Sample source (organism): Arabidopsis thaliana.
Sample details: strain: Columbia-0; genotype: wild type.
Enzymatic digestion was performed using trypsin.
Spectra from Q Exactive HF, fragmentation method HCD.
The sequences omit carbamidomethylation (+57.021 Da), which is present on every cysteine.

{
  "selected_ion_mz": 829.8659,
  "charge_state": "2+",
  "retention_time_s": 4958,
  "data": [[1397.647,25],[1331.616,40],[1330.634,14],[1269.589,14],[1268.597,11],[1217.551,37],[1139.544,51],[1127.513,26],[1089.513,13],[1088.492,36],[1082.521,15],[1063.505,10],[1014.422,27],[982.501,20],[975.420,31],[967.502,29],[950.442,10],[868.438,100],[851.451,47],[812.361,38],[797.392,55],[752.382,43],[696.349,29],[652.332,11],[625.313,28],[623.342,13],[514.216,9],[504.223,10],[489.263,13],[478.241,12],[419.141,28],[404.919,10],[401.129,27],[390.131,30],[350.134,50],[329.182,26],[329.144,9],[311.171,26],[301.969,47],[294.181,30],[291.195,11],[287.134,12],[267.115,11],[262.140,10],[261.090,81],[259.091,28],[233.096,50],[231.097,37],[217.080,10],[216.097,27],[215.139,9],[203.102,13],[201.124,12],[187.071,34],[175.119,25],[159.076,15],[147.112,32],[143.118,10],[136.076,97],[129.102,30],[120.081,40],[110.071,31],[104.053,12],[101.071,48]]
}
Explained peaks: 104.053: immonium M | 120.081: immonium F | 175.119: y1 | 233.096: a2 | 261.090: b2 | 390.131: b3 | 478.241: y4 | 625.313: y5 | 696.349: y6 | 797.392: y7 | 868.438: y8 | 967.502: y9 | 1082.521: y10 | 1139.544: y11 | 1268.597: y12 | 1397.647: y13
Best hit: MEEEGDVATAFTMAR at M+1 (90%)
PTMs: none | Share of listed intensity explained: 33% | Order taken from the database: M1-E2, T12-A14
Likely co-fragmented peptide: LSQLELYCYNLDK/2 at m/z 829.91, with 147.112: y1 | 201.124: b2 | 262.140: y2 | 329.182: b3 | 489.263: y4 | 652.332: y5 | 812.361: y6 | 975.420: y7 | 1217.551: y9 | 1330.634: y10